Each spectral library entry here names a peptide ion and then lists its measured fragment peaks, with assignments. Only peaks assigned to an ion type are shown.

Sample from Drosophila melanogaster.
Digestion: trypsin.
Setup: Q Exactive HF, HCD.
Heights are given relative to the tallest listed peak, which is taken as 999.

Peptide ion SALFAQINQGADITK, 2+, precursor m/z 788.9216
1158.611/999 <y11> | 846.432/908 <y8> | 959.520/720 <y9> | 272.160/710 <b3> | 1087.576/567 <y10> | 1305.671/380 <y12> | 1070.554/325 <y10-17> | 604.330/307 <y6> |
120.081/256 <immonium F> | 159.077/216 <b2> | 1141.591/195 <y11-17> | 476.271/190 <y4> | 147.113/169 <y1> | 347.170/163 <internal FAQ> | 129.102/158 <y1-18> | 490.266/156 <b5> |
233.166/156 <internal LF-28> | 248.161/152 <y2> | 472.259/139 <b5-18> | 131.082/136 <a2> | 261.162/129 <internal LF> | 419.226/123 <b4> | 219.113/121 <internal FA> | 732.387/115 <y7> |
713.394/112 <b7-18> | 391.231/97 <a4>
Conf.: firm, 99%